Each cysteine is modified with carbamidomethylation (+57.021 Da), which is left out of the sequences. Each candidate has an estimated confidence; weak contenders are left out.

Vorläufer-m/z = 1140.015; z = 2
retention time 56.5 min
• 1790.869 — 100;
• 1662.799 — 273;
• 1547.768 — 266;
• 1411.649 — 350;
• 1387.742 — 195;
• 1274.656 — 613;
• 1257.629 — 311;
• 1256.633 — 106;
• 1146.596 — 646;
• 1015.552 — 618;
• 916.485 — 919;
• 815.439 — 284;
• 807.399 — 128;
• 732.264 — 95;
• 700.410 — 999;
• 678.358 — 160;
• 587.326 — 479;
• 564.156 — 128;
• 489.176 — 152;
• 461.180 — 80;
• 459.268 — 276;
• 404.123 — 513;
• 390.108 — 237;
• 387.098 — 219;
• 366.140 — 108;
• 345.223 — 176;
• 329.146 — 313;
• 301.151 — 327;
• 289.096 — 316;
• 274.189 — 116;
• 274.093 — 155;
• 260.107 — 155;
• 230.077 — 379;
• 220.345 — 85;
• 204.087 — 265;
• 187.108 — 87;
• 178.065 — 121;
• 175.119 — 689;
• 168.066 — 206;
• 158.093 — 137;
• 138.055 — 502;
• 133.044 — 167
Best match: GGDVCQDCIQMVTDIQNAVR
Probability: 99%
Modifications: only the fixed ones
Elemental formula: C90H151N29O34S3
Monoisotopic mass: 2278.0140 Da
Cleavages seen: 17 of 19
Protein: Prosaposin (PSAP, F6YQM5)
Neutral mass: 2278.015 Da
Annotation:
133.044  imm(C(cam))
158.093  y1-NH3
175.119  y1
230.077  b3
260.107  int(VC)
274.189  y2
289.096  int(CQ)
301.151  a4
329.146  b4
345.223  y3
404.123  int(CQD)
459.268  y4
461.180  a5
489.176  b5
564.156  int(CQDC)
587.326  y5
700.410  y6
732.264  b7
815.439  y7
916.485  y8
1015.552  y9
1146.596  y10
1256.633  y11-H2O
1257.629  y11-NH3
1274.656  y11
1387.742  y12
1547.768  y13
1662.799  y14
1790.869  y15

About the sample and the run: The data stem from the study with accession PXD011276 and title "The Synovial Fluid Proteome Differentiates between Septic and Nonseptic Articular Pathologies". The biological material was derived from Equus caballus. Sample conditions: material: synovial fluid; health: healthy; collection: post mortem, abattoir; extract: ProteoMiner low-abundance protein enrichment, on-bead tryptic digest. The proteins were cleaved with trypsin. The instrument used was Q Exactive.